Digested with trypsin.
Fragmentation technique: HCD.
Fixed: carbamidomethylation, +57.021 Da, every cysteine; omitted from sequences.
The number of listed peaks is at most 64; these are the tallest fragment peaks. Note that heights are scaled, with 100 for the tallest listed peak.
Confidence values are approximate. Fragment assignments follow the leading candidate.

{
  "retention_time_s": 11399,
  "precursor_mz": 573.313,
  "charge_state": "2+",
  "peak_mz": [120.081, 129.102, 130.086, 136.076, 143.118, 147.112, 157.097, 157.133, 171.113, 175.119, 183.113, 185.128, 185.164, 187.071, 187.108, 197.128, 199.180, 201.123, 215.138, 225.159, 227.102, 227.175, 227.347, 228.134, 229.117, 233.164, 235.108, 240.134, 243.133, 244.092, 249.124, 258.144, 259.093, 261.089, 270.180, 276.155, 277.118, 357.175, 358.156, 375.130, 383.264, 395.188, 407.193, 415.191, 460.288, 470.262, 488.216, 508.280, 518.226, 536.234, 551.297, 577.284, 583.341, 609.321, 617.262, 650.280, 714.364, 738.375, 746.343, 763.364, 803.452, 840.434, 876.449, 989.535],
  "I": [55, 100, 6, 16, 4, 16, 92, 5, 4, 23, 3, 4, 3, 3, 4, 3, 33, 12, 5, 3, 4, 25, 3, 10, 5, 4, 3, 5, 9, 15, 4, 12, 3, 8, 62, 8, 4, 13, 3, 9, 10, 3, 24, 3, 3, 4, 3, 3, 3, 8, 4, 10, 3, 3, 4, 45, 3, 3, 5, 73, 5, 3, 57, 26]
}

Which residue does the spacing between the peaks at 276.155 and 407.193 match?
Here the gap is 131.038, a match for methionine (M) with its residue mass of 131.040.

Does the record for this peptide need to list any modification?
Yes. Reportable: carbamylation on the N-terminus.

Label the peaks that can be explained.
{"a1": 129.10, "y1-NH3": 130.09, "y1": 147.11, "b1": 157.10, "LL-CO internal": 199.18, "LL internal": 227.18, "LN internal": 228.13, "NE internal": 244.09, "y2-H2O": 258.14, "EM internal": 261.09, "b2": 270.18, "y2": 276.16, "LNE internal": 357.18, "NEM internal": 375.13, "b3": 383.26, "y3": 407.19, "LLNE internal": 470.26, "LNEM internal": 488.22, "y4-H2O": 518.23, "y4": 536.23, "y5": 650.28, "y6-NH3": 746.34, "y6": 763.36, "y7": 876.45, "y8": 989.54}

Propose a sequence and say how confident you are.
[Carbamyl]-ILLLNEMEK
Match probability: 99%
Could also be: n/a

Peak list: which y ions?
y1, y2, y3, y4, y5, y6, y7 and y8.

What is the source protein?
Glycogen debranching enzyme (AGL, P35573), residues 9 to 17.

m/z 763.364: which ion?
The peak at m/z 763.364 is assigned to y6, which represents the last 6 residues (LNEMEK), charge 1+.